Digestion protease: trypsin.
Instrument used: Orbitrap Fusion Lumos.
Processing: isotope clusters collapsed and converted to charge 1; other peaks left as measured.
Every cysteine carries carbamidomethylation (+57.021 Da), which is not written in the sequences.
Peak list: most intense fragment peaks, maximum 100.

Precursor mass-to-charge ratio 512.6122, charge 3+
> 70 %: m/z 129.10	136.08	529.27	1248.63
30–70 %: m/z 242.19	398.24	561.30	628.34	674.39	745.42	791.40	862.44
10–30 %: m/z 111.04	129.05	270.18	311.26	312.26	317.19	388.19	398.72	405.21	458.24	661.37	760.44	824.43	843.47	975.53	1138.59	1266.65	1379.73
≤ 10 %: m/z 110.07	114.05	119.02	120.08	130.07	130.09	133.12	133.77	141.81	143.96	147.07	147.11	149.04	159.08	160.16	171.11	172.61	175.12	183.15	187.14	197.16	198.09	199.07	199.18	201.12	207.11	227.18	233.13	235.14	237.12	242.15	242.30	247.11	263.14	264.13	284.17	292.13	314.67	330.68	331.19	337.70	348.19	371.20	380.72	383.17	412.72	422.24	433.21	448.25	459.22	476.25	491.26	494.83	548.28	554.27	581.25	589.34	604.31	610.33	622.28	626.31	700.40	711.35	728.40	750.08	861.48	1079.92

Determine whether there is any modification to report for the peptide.
Modifications to report: none.

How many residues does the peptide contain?
A total of 13 residues.

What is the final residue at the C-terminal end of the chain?
K (lysine).

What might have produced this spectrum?
GVYRLSDALWLDK
Confidence: high, 99%
Could also be: none in contention

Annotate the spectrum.
129.10 a2, 130.09 y1-NH3, 136.08 imm Y, 147.11 y1, 337.70 y5++, 371.20 internal ALW, 561.30 y4, 674.39 y5, 728.40 y6-NH3, 745.42 y6, 791.40 b7, 862.44 b8, 975.53 b9, 1379.73 y11

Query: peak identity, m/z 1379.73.
The peak at m/z 1379.73 comes from y11, that is, the last 11 residues (YRLSDALWLDK), charge 1+.